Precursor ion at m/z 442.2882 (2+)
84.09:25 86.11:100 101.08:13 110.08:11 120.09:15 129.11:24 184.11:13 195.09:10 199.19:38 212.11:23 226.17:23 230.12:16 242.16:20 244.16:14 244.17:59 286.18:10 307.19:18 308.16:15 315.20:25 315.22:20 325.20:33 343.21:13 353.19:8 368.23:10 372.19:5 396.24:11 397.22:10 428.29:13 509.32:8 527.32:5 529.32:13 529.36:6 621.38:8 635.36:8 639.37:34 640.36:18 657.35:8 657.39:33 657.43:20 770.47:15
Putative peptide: LLQTLAPK (0.98)
Modified residues: none | Elemental formula: C41H74N10O11 | Precursor error: +9.0 ppm | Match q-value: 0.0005 | Observed mass: 882.562 Da
Ion assignments:
y6-H2O 639.37
y6 657.39
y3 315.20
y6-NH3 640.36
y7 770.47
y4 428.29

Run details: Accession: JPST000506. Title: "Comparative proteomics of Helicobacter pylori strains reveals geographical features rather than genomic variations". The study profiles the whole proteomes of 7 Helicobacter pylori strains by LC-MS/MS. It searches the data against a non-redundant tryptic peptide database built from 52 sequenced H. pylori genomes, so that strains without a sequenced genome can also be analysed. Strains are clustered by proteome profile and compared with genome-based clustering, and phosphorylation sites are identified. Recorded for this sample: organism: Helicobacter pylori. Digestion protease: trypsin.